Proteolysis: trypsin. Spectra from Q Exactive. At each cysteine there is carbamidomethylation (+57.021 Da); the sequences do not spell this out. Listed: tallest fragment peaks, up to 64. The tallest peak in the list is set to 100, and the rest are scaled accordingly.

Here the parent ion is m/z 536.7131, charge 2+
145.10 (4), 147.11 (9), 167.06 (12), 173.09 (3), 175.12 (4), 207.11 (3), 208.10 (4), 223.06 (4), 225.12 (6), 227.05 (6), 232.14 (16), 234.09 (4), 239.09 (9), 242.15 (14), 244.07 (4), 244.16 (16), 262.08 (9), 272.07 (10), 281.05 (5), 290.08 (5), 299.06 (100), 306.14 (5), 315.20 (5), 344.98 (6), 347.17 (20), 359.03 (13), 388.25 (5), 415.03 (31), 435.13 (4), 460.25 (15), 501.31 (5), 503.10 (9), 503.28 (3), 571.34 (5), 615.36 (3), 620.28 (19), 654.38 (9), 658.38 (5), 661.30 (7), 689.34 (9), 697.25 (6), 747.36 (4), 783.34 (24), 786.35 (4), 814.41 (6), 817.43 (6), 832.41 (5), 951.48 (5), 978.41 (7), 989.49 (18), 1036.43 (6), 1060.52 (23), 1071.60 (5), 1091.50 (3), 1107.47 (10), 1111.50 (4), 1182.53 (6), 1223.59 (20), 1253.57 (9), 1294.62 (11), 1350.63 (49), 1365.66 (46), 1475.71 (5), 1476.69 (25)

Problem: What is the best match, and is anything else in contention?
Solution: ECYCLN[Deamidated]GR
Estimated confidence: 99%

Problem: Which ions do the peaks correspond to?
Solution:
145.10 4 ?
147.11 9 ?
167.06 12 ?
173.09 3 ?
175.12 4 y(1)
207.11 3 ?
208.10 4 ?
223.06 4 ?
225.12 6 ?
227.05 6 ?
232.14 16 y(2)
234.09 4 ?
239.09 9 ?
242.15 14 ?
244.07 4 ?
244.16 16 ?
262.08 9 a(2)
272.07 10 b(2)-H2O
281.05 5 ?
290.08 5 b(2)
299.06 100 ?
306.14 5 ?
315.20 5 ?
344.98 6 ?
347.17 20 y(3)
359.03 13 ?
388.25 5 ?
415.03 31 ?
435.13 4 b(3)-H2O
460.25 15 y(4)
501.31 5 ?
503.10 9 ?
503.28 3 ?
571.34 5 ?
615.36 3 ?
620.28 19 y(5)
654.38 9 ?
658.38 5 ?
661.30 7 ?
689.34 9 ?
697.25 6 ?
747.36 4 ?
783.34 24 y(6)
786.35 4 ?
814.41 6 ?
817.43 6 ?
832.41 5 ?
951.48 5 ?
978.41 7 ?
989.49 18 ?
1036.43 6 ?
1060.52 23 ?
1071.60 5 ?
1091.50 3 ?
1107.47 10 ?
1111.50 4 ?
1182.53 6 ?
1223.59 20 ?
1253.57 9 ?
1294.62 11 ?
1350.63 49 ?
1365.66 46 ?
1475.71 5 ?
1476.69 25 ?

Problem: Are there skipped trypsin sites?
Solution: None were missed.